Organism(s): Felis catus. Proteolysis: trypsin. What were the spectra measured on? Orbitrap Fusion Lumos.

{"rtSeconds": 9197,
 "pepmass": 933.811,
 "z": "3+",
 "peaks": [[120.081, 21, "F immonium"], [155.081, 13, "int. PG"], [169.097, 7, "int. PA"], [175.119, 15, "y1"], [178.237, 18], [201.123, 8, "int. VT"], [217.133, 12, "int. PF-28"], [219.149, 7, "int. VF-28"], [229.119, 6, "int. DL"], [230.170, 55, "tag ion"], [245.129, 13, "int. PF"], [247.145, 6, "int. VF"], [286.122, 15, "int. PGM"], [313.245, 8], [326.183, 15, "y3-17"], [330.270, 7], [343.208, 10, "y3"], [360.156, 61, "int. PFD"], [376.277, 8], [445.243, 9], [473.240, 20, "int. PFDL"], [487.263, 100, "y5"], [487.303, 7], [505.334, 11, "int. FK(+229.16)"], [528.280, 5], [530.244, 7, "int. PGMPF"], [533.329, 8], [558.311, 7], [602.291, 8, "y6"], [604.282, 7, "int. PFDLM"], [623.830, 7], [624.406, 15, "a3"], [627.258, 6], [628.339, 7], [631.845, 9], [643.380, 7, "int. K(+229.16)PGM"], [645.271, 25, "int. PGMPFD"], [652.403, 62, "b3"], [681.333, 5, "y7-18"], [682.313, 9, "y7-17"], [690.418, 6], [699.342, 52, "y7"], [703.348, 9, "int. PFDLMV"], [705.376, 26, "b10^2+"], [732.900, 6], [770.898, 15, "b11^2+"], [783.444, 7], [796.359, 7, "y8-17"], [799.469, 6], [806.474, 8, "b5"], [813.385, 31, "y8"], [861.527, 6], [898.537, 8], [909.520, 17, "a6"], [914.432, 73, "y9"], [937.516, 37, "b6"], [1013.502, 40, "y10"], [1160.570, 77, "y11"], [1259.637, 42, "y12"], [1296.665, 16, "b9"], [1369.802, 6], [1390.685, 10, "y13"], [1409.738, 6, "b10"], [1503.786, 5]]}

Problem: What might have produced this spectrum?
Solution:
* FFK(+229.16)PGMPFDLMVFVTNPDGSPAR [very strong]

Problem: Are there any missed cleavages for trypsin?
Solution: No missed sites.

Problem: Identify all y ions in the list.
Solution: y1, y3, y5, y6, y7, y8, y9, y10, y11, y12 and y13.

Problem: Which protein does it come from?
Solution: Complement C3 (C3, A0ABI8ASK7), residues 363 to 385.

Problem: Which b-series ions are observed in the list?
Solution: b3, b5, b6, b9, b10 and b11.